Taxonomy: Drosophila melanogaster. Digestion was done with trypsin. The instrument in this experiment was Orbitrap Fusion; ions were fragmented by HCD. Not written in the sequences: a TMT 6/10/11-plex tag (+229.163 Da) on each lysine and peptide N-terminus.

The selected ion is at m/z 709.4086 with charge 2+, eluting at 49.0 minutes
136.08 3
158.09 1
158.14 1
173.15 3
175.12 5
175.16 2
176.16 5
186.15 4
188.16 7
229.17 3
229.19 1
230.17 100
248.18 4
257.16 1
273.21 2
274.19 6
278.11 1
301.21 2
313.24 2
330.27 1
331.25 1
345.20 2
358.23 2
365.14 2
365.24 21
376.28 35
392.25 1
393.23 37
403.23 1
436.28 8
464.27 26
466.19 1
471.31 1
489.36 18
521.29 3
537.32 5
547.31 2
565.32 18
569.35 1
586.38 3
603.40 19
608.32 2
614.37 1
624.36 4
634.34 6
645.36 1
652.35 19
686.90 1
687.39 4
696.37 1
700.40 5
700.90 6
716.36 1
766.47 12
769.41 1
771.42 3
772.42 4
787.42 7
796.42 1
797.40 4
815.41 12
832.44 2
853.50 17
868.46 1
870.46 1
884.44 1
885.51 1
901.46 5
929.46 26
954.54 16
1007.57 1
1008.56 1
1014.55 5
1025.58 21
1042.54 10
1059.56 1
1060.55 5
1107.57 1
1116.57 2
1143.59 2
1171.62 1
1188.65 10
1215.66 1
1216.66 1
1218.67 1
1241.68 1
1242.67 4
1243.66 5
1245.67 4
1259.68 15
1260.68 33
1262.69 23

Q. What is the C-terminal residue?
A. K = lysine.

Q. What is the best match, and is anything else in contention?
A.
1. YATSYNLK (almost certain, 99%)

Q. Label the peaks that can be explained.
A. 136.08 is imm. Y | 230.17 is whole tag | 278.11 is internal-YN | 365.14 is internal-SYN | 365.24 is a1 | 376.28 is y1 | 393.23 is b1 | 436.28 is a2 | 464.27 is b2 | 466.19 is internal-TSYN | 489.36 is y2 | 537.32 is a3 | 547.31 is b3-H2O | 565.32 is b3 | 586.38 is y3-NH3 | 603.40 is y3 | 624.36 is a4 | 634.34 is b4-H2O | 652.35 is b4 | 700.40 is precursor-H2O^2+ | 700.90 is precursor-NH3^2+ | 766.47 is y4 | 787.42 is a5 | 797.40 is b5-H2O | 815.41 is b5 | 853.50 is y5 | 901.46 is a6 | 929.46 is b6 | 954.54 is y6 | 1007.57 is y7-H2O | 1008.56 is y7-NH3 | 1014.55 is a7 | 1025.58 is y7 | 1042.54 is b7

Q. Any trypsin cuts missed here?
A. No.